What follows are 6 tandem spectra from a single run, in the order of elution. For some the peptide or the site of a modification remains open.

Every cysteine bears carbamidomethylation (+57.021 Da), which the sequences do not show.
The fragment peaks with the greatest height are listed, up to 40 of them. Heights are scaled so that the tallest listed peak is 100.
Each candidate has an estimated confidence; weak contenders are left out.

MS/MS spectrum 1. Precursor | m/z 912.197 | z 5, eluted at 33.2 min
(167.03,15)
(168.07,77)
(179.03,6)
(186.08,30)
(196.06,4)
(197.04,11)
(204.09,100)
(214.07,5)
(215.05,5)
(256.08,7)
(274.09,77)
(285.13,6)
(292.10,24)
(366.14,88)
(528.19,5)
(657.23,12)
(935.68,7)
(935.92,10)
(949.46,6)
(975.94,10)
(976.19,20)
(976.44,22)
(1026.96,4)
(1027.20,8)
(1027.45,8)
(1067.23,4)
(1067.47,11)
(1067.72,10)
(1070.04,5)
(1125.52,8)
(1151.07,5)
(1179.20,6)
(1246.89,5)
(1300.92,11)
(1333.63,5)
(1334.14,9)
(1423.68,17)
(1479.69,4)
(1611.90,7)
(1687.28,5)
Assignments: no assignments
ID: no reliable match

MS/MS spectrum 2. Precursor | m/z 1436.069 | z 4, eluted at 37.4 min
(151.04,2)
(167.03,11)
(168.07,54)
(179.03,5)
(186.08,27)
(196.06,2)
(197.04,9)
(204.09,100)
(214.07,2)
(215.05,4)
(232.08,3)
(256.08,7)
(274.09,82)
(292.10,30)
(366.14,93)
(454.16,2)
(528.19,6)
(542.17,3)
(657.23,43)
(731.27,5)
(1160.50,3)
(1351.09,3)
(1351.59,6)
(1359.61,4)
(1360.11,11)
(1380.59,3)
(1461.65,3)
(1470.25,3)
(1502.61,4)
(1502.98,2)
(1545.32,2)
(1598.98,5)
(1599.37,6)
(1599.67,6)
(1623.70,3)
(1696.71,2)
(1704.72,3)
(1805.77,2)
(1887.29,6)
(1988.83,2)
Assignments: no assignments
ID: unidentified

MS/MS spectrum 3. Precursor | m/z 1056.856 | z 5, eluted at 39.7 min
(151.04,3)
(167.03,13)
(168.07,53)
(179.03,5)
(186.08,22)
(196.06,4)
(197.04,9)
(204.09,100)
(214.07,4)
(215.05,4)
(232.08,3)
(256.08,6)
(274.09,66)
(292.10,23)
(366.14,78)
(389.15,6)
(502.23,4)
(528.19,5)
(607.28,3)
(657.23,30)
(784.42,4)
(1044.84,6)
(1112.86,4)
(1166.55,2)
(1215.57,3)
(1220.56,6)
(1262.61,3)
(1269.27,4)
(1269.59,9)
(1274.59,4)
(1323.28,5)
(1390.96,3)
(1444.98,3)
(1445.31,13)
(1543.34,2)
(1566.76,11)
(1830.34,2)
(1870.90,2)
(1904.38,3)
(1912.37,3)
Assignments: no assignments
ID: no peptide assigned

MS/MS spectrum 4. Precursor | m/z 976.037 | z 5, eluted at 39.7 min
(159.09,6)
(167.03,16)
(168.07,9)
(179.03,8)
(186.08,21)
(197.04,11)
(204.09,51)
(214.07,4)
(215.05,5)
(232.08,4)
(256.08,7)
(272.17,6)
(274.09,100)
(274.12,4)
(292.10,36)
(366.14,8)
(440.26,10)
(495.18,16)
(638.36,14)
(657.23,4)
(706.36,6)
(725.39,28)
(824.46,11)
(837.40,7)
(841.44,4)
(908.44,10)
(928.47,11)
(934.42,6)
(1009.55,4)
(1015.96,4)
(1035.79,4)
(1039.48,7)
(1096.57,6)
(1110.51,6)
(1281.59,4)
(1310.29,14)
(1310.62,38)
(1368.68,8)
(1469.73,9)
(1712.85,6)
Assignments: no assignments
ID: unassigned

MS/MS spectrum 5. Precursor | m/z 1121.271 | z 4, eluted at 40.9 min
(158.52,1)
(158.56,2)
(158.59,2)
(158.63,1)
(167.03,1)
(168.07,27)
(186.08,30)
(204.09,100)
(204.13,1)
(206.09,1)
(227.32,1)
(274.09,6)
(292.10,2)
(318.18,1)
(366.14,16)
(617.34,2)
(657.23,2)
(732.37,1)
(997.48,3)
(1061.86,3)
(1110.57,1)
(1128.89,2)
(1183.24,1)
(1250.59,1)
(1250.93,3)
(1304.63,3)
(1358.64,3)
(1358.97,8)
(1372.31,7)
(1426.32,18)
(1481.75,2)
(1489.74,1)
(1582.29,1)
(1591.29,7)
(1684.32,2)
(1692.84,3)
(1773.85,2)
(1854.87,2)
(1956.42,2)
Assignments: {"204.13": "y2", "318.18": "y3", "617.34": "y5", "732.37": "y6", "997.48": "y8", "1110.57": "y9", "168.07": "ox HexNAc-2H2O", "186.08": "ox HexNAc-H2O", "204.09": "ox HexNAc", "366.14": "ox HexHexNAc", "1128.89": "Y2^3", "1489.74": "Y0^2", "1591.29": "Y1^2", "1692.84": "Y2^2", "1773.85": "Y3^2", "1854.87": "Y4^2"}
ID: EEQYNSTYRVVSVLTVLHQDWLNGK carrying about 1502 Da of N-glycan of unsettled composition, taking the precursor as the M+2 isotope peak (prob. 90%)

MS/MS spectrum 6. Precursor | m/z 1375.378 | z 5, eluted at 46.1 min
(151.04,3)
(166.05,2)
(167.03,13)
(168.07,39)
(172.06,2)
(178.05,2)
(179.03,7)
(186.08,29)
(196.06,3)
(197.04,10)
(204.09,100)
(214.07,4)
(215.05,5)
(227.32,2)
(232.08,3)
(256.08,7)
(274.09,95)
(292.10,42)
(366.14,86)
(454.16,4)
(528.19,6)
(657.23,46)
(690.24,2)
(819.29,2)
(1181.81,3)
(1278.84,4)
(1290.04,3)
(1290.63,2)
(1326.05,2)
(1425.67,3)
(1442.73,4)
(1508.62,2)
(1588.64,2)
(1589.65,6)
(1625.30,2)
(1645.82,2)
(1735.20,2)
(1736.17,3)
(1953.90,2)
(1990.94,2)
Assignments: no assignments
ID: no confident match

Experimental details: The sample: material: plasma. Digestion of the proteins employed trypsin. Fragmentation = HCD.